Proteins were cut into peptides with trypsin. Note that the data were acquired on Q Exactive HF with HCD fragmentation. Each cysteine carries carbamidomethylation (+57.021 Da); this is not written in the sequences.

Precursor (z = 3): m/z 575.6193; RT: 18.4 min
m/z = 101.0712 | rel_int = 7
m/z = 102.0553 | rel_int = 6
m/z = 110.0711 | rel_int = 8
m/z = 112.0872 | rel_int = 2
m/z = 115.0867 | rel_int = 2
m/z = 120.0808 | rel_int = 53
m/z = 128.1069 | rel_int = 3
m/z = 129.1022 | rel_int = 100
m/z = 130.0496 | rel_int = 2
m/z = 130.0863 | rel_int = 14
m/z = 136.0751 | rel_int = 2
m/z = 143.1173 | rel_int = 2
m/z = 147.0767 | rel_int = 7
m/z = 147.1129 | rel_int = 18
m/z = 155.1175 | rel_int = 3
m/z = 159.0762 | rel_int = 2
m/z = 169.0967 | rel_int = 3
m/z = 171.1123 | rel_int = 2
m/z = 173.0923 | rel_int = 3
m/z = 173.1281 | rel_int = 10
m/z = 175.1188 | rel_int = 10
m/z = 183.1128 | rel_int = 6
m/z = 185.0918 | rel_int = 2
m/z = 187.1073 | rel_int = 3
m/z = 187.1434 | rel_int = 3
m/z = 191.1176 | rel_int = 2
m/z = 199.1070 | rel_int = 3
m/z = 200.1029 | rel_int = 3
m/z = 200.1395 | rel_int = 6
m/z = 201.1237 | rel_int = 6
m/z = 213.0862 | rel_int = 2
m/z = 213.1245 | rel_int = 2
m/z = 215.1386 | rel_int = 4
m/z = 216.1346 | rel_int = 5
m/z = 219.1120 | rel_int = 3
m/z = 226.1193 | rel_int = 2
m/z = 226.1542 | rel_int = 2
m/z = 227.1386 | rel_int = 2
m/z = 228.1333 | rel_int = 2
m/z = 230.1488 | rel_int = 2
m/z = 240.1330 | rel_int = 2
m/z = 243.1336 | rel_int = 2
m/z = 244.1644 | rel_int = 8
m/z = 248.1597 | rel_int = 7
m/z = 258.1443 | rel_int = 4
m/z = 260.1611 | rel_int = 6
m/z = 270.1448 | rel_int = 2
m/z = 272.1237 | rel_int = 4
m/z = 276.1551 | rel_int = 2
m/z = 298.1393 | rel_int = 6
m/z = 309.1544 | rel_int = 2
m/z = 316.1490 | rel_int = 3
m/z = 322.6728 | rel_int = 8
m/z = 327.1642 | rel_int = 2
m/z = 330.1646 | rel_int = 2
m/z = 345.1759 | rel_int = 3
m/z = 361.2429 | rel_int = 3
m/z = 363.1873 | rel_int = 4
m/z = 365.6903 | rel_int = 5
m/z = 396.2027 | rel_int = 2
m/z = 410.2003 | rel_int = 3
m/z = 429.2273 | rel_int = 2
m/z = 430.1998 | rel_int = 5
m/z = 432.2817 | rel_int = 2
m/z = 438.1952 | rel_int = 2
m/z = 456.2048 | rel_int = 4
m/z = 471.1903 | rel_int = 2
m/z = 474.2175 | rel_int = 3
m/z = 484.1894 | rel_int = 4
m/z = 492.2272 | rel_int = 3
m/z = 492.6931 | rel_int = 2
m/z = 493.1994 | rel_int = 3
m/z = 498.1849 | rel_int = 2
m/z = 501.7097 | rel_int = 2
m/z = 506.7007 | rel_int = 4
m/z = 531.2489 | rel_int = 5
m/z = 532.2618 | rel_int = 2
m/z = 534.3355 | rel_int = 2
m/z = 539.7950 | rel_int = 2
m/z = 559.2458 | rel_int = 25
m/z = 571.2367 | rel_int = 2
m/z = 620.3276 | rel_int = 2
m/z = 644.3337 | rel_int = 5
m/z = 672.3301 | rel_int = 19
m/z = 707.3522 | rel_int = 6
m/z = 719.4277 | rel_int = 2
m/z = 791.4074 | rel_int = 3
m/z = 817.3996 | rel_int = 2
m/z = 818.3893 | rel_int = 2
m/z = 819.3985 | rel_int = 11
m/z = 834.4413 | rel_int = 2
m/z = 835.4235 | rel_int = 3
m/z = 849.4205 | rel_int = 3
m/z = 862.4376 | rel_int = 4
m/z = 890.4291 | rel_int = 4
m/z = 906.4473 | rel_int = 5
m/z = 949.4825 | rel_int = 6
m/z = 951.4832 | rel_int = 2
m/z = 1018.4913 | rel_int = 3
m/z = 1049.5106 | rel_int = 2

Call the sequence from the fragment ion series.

The precursor m/z of 575.6193 at charge 3+ translates to a neutral mass of 1723.836 Da.

For the y series, read from the C-terminus and start from water plus a proton (19.018):
y1 147.1129: +128.0951 = K
y2 276.1551: +129.0422 = E
y3 363.1873: +87.0322 = S
y4 492.2272: +129.0399 = E
y5 620.3276: +128.1004 = K
y6 707.3522: +87.0246 = S
y7 835.4235: +128.0713 = Q
y8 906.4473: +71.0238 = A
From: last y ion; to: whole peptide (MH+); difference: 818.40 = an unread stretch

Series: b; read from: N-terminus; start: a proton (1.007):
b2 159.0762: +158.0689 = a gap that could be A + S, or G + T
b4 430.1998: +271.1236 = a gap that could be D + R
b5 559.2458: +129.0460 = E
b6 672.3301: +113.0843 = L/I
b7 819.3985: +147.0684 = F
b8 890.4291: +71.0306 = A
b9 1018.4913: +128.0622 = Q

What the steps support is <gap 158.0689><gap 271.1236>ELFAQSKESEK; they leave the rest open. L stands for leucine or isoleucine, which have the same mass.

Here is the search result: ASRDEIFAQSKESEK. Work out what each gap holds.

158.0689 Da is AS, whose residues add up to 158.069.
271.1236 Da is RD, whose residues add up to 271.128.
The whole peptide comes to 1723.838 Da, against 1723.836 measured.

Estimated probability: 99%
Annotation: {"147.1129": "y1", "276.1551": "y2", "363.1873": "y3", "492.2272": "y4", "620.3276": "y5", "707.3522": "y6", "835.4235": "y7", "906.4473": "y8", "159.0762": "b2", "430.1998": "b4", "559.2458": "b5", "672.3301": "b6", "819.3985": "b7", "410.2003": "b7 2+", "890.4291": "b8", "1018.4913": "b9", "129.1022": "y1-H2O", "130.0863": "y1-NH3", "258.1443": "y2-H2O", "345.1759": "y3-H2O", "173.0923": "y3-H2O 2+", "474.2175": "y4-H2O", "817.3996": "y7-H2O", "818.3893": "y7-NH3", "531.2489": "a5", "644.3337": "a6", "791.4074": "a7", "862.4376": "a8", "101.0712": "imm. Q", "102.0553": "imm. E", "112.0872": "imm. R-NH3", "120.0808": "imm. F"}